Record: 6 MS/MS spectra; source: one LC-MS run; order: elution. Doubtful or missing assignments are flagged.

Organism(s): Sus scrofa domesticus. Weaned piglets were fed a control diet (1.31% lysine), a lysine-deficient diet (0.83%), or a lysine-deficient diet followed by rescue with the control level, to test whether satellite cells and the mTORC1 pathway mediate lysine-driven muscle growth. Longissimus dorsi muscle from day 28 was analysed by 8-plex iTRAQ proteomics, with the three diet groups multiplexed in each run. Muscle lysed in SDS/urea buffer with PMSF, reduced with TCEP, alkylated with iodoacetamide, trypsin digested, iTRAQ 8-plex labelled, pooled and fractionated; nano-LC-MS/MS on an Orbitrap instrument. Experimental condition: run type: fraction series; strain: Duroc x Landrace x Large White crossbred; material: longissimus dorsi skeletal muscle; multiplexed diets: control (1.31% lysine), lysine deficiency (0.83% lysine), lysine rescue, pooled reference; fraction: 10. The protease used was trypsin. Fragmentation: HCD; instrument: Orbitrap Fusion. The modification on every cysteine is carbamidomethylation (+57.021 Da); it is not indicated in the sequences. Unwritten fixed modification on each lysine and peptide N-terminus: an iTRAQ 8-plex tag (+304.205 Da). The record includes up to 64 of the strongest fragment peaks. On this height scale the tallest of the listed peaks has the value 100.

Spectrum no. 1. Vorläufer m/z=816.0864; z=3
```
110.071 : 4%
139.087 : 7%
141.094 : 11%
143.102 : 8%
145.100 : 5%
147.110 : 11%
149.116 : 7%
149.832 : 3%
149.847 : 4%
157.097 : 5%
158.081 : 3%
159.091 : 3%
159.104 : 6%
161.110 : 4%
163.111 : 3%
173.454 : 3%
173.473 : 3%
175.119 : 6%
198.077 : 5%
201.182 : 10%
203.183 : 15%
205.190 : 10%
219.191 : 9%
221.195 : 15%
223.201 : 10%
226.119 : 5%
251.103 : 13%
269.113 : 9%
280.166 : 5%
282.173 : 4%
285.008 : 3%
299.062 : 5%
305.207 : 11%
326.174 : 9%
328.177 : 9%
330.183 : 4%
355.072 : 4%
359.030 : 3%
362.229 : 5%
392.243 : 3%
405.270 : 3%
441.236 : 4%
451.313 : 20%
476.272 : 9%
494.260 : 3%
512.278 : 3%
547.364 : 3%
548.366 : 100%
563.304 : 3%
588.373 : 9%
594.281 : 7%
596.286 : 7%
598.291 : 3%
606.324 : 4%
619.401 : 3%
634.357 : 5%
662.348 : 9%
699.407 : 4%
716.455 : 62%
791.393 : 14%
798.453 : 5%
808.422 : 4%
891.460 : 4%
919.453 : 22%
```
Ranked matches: {"GNWEQPQNQNQTQHK as its M+1 isotope": "95%"}
Modified residues: only the fixed ones | Cleavages seen: 7 of 14 | From protein: Ubiquitin associated protein 2-like (UBAP2L, A0A0B8RVE3) | Residues: 12-26
Fragment assignments:
```
110.071 : 4% = immonium H
139.087 : 7% = ?
141.094 : 11% = ?
143.102 : 8% = ?
145.100 : 5% = ?
147.110 : 11% = ?
149.116 : 7% = ?
149.832 : 3% = ?
149.847 : 4% = ?
157.097 : 5% = ?
158.081 : 3% = ?
159.091 : 3% = immonium W
159.104 : 6% = ?
161.110 : 4% = ?
163.111 : 3% = ?
173.454 : 3% = ?
173.473 : 3% = ?
175.119 : 6% = ?
198.077 : 5% = ?
201.182 : 10% = ?
203.183 : 15% = ?
205.190 : 10% = ?
219.191 : 9% = ?
221.195 : 15% = ?
223.201 : 10% = ?
226.119 : 5% = ?
251.103 : 13% = ?
269.113 : 9% = ?
280.166 : 5% = ?
282.173 : 4% = ?
285.008 : 3% = ?
299.062 : 5% = ?
305.207 : 11% = tag ion
326.174 : 9% = ?
328.177 : 9% = ?
330.183 : 4% = ?
355.072 : 4% = ?
359.030 : 3% = ?
362.229 : 5% = b1
392.243 : 3% = ?
405.270 : 3% = ?
441.236 : 4% = ?
451.313 : 20% = y1
476.272 : 9% = b2
494.260 : 3% = ?
512.278 : 3% = ?
547.364 : 3% = ?
548.366 : 100% = ?
563.304 : 3% = ?
588.373 : 9% = y2
594.281 : 7% = ?
596.286 : 7% = ?
598.291 : 3% = ?
606.324 : 4% = ?
619.401 : 3% = ?
634.357 : 5% = a3
662.348 : 9% = b3
699.407 : 4% = y3-NH3
716.455 : 62% = ?
791.393 : 14% = b4
798.453 : 5% = ?
808.422 : 4% = ?
891.460 : 4% = ?
919.453 : 22% = b5
```

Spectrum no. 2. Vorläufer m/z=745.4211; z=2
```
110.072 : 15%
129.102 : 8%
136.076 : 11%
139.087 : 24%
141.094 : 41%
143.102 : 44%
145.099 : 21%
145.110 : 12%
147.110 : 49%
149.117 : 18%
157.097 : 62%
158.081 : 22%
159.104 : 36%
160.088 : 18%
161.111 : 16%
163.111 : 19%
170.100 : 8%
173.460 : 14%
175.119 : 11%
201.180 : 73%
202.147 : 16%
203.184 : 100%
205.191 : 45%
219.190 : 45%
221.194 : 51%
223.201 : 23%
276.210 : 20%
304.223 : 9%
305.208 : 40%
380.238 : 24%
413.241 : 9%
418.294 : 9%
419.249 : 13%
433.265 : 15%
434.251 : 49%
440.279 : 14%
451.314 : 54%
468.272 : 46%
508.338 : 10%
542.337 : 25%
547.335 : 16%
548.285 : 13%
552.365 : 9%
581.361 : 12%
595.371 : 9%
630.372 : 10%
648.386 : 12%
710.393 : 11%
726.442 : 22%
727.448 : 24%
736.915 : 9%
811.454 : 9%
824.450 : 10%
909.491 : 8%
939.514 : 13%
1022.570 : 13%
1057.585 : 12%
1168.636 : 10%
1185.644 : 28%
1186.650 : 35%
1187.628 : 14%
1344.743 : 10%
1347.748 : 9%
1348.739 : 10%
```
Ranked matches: {"YIENASGK": "90%"}
Modified residues: only the fixed ones | Cleavages seen: 7 of 7 | Specificity: one end was not made by the enzyme
Fragment assignments:
```
110.072 : 15% = ?
129.102 : 8% = ?
136.076 : 11% = immonium Y
139.087 : 24% = ?
141.094 : 41% = ?
143.102 : 44% = ?
145.099 : 21% = ?
145.110 : 12% = ?
147.110 : 49% = ?
149.117 : 18% = ?
157.097 : 62% = ?
158.081 : 22% = ?
159.104 : 36% = ?
160.088 : 18% = ?
161.111 : 16% = ?
163.111 : 19% = ?
170.100 : 8% = ?
173.460 : 14% = ?
175.119 : 11% = ?
201.180 : 73% = ?
202.147 : 16% = ?
203.184 : 100% = ?
205.191 : 45% = ?
219.190 : 45% = ?
221.194 : 51% = ?
223.201 : 23% = ?
276.210 : 20% = ?
304.223 : 9% = ?
305.208 : 40% = ?
380.238 : 24% = ?
413.241 : 9% = ?
418.294 : 9% = ?
419.249 : 13% = ?
433.265 : 15% = ?
434.251 : 49% = ?
440.279 : 14% = a1
451.314 : 54% = y1
468.272 : 46% = b1
508.338 : 10% = y2
542.337 : 25% = ?
547.335 : 16% = ?
548.285 : 13% = ?
552.365 : 9% = ?
581.361 : 12% = b2
595.371 : 9% = y3
630.372 : 10% = ?
648.386 : 12% = y4-H2O
710.393 : 11% = b3
726.442 : 22% = ?
727.448 : 24% = ?
736.915 : 9% = parent-NH3^2
811.454 : 9% = ?
824.450 : 10% = b4
909.491 : 8% = y6
939.514 : 13% = ?
1022.570 : 13% = y7
1057.585 : 12% = ?
1168.636 : 10% = ?
1185.644 : 28% = ?
1186.650 : 35% = ?
1187.628 : 14% = ?
1344.743 : 10% = ?
1347.748 : 9% = ?
1348.739 : 10% = ?
```

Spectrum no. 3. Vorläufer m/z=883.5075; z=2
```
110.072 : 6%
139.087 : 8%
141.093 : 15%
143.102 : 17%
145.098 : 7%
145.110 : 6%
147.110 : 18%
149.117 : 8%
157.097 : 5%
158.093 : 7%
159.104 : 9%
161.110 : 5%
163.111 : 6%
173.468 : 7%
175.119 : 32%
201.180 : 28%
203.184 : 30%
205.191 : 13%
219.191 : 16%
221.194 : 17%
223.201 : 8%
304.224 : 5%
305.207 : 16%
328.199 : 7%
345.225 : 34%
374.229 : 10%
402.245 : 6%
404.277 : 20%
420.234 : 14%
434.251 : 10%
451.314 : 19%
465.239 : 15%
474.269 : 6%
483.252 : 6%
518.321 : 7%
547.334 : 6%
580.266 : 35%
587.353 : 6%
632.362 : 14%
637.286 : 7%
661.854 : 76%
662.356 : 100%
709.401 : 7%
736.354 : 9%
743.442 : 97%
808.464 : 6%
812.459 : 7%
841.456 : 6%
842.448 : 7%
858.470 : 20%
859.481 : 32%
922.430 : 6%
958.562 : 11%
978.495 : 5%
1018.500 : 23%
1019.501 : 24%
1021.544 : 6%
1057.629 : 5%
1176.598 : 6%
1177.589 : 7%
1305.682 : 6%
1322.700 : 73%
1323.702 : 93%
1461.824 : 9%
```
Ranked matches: {"VNNLNVVEEK": "85%"}
Modified residues: only the fixed ones | Cleavages seen: 7 of 9 | Specificity: one end was not made by the enzyme
Fragment assignments:
```
110.072 : 6% = ?
139.087 : 8% = ?
141.093 : 15% = ?
143.102 : 17% = ?
145.098 : 7% = ?
145.110 : 6% = ?
147.110 : 18% = ?
149.117 : 8% = ?
157.097 : 5% = ?
158.093 : 7% = ?
159.104 : 9% = ?
161.110 : 5% = ?
163.111 : 6% = ?
173.468 : 7% = ?
175.119 : 32% = ?
201.180 : 28% = ?
203.184 : 30% = ?
205.191 : 13% = ?
219.191 : 16% = ?
221.194 : 17% = ?
223.201 : 8% = ?
304.224 : 5% = ?
305.207 : 16% = ?
328.199 : 7% = ?
345.225 : 34% = ?
374.229 : 10% = ?
402.245 : 6% = ?
404.277 : 20% = b1
420.234 : 14% = ?
434.251 : 10% = ?
451.314 : 19% = y1
465.239 : 15% = ?
474.269 : 6% = ?
483.252 : 6% = ?
518.321 : 7% = b2
547.334 : 6% = ?
580.266 : 35% = ?
587.353 : 6% = ?
632.362 : 14% = b3
637.286 : 7% = ?
661.854 : 76% = ?
662.356 : 100% = ?
709.401 : 7% = y3
736.354 : 9% = ?
743.442 : 97% = ?
808.464 : 6% = y4
812.459 : 7% = ?
841.456 : 6% = ?
842.448 : 7% = b5-NH3
858.470 : 20% = ?
859.481 : 32% = b5
922.430 : 6% = ?
958.562 : 11% = b6
978.495 : 5% = ?
1018.500 : 23% = ?
1019.501 : 24% = ?
1021.544 : 6% = ?
1057.629 : 5% = b7
1176.598 : 6% = ?
1177.589 : 7% = ?
1305.682 : 6% = ?
1322.700 : 73% = ?
1323.702 : 93% = ?
1461.824 : 9% = ?
```

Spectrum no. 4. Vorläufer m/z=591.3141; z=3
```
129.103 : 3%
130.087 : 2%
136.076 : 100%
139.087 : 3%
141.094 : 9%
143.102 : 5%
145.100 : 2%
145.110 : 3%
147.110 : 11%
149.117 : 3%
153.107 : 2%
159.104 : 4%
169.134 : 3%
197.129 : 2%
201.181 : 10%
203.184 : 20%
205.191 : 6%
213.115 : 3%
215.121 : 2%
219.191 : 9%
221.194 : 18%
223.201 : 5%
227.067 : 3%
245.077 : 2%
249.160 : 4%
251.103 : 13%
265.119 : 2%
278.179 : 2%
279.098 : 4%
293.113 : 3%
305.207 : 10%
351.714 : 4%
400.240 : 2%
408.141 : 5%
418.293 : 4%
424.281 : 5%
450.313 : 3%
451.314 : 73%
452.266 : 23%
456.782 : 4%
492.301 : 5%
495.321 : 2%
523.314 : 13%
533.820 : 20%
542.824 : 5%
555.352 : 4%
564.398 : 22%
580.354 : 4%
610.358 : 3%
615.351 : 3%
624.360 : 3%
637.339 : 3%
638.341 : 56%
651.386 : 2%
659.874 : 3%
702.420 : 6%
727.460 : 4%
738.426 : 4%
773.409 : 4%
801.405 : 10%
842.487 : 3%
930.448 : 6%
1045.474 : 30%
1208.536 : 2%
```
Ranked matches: {"FADYEDYIK": "99%"}
Modified residues: only the fixed ones | Cleavages seen: 7 of 8 | Specificity: one end was not made by the enzyme
Fragment assignments:
```
129.103 : 3% = ?
130.087 : 2% = ?
136.076 : 100% = immonium Y
139.087 : 3% = ?
141.094 : 9% = ?
143.102 : 5% = ?
145.100 : 2% = ?
145.110 : 3% = ?
147.110 : 11% = ?
149.117 : 3% = ?
153.107 : 2% = ?
159.104 : 4% = ?
169.134 : 3% = ?
197.129 : 2% = ?
201.181 : 10% = ?
203.184 : 20% = ?
205.191 : 6% = ?
213.115 : 3% = ?
215.121 : 2% = ?
219.191 : 9% = ?
221.194 : 18% = ?
223.201 : 5% = ?
227.067 : 3% = internal-ED-H2O
245.077 : 2% = internal-ED
249.160 : 4% = ?
251.103 : 13% = internal-DY-CO
265.119 : 2% = internal-YE-CO
278.179 : 2% = ?
279.098 : 4% = internal-DY
293.113 : 3% = internal-YE
305.207 : 10% = ?
351.714 : 4% = ?
400.240 : 2% = ?
408.141 : 5% = ?
418.293 : 4% = ?
424.281 : 5% = a1
450.313 : 3% = ?
451.314 : 73% = y1
452.266 : 23% = ?
456.782 : 4% = ?
492.301 : 5% = ?
495.321 : 2% = a2
523.314 : 13% = b2
533.820 : 20% = ?
542.824 : 5% = ?
555.352 : 4% = ?
564.398 : 22% = y2
580.354 : 4% = ?
610.358 : 3% = ?
615.351 : 3% = ?
624.360 : 3% = ?
637.339 : 3% = ?
638.341 : 56% = b3
651.386 : 2% = ?
659.874 : 3% = ?
702.420 : 6% = ?
727.460 : 4% = y3
738.426 : 4% = ?
773.409 : 4% = a4
801.405 : 10% = b4
842.487 : 3% = y4
930.448 : 6% = b5
1045.474 : 30% = b6
1208.536 : 2% = b7
```

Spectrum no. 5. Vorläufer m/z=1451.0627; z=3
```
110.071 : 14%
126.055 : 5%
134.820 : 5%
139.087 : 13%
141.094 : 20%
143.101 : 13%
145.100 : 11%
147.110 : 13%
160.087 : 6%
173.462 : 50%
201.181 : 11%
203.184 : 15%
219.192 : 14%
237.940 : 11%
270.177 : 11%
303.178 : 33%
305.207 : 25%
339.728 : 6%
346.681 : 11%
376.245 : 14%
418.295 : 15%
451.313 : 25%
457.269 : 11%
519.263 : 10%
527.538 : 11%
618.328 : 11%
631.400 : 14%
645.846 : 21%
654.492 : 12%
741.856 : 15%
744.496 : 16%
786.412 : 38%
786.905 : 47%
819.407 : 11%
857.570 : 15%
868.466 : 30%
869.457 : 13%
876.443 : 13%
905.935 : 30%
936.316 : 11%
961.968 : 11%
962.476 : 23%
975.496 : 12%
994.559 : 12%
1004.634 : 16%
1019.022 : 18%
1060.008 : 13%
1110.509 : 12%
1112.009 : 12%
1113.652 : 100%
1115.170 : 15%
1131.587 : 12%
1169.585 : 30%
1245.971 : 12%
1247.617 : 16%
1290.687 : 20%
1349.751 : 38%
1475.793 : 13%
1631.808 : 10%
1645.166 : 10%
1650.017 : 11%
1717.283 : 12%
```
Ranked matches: {"AENEAGVGHPSEPTEILTIEDPTSPPSPPLDLHVTDAGR as its M+1 isotope": "90%"}
Modified residues: only the fixed ones | Cleavages seen: 13 of 38
Fragment assignments:
```
110.071 : 14% = immonium H
126.055 : 5% = ?
134.820 : 5% = ?
139.087 : 13% = ?
141.094 : 20% = ?
143.101 : 13% = ?
145.100 : 11% = ?
147.110 : 13% = ?
160.087 : 6% = ?
173.462 : 50% = ?
201.181 : 11% = ?
203.184 : 15% = ?
219.192 : 14% = ?
237.940 : 11% = ?
270.177 : 11% = ?
303.178 : 33% = y3
305.207 : 25% = ?
339.728 : 6% = ?
346.681 : 11% = ?
376.245 : 14% = b1
418.295 : 15% = ?
451.313 : 25% = ?
457.269 : 11% = internal-TEIL
519.263 : 10% = ?
527.538 : 11% = ?
618.328 : 11% = y6
631.400 : 14% = ?
645.846 : 21% = y12^2
654.492 : 12% = ?
741.856 : 15% = b12^2
744.496 : 16% = ?
786.412 : 38% = y15^2
786.905 : 47% = ?
819.407 : 11% = b5
857.570 : 15% = ?
868.466 : 30% = y8
869.457 : 13% = ?
876.443 : 13% = b6
905.935 : 30% = ?
936.316 : 11% = ?
961.968 : 11% = b16^2
962.476 : 23% = b16^2 isotope
975.496 : 12% = b7
994.559 : 12% = ?
1004.634 : 16% = ?
1019.022 : 18% = ?
1060.008 : 13% = ?
1110.509 : 12% = ?
1112.009 : 12% = ?
1113.652 : 100% = ?
1115.170 : 15% = ?
1131.587 : 12% = ?
1169.585 : 30% = b9
1245.971 : 12% = ?
1247.617 : 16% = b21^2
1290.687 : 20% = y12
1349.751 : 38% = ?
1475.793 : 13% = ?
1631.808 : 10% = ?
1645.166 : 10% = ?
1650.017 : 11% = ?
1717.283 : 12% = ?
```

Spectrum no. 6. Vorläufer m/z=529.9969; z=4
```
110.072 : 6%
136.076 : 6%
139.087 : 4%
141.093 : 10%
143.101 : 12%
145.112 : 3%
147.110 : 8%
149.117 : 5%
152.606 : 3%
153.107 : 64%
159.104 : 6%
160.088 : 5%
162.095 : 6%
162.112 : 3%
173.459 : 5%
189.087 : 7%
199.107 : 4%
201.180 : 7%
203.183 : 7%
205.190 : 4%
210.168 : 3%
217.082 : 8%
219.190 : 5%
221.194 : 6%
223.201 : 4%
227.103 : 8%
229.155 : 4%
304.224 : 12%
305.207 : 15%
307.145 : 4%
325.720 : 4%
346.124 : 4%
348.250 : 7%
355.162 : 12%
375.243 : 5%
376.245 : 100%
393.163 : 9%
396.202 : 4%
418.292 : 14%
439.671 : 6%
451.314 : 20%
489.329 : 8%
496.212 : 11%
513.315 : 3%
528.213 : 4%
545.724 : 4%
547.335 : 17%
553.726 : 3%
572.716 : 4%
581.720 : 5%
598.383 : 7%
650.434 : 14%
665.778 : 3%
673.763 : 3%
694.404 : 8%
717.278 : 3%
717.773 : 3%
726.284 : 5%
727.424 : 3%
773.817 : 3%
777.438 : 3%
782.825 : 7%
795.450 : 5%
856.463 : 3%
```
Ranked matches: no peptide assigned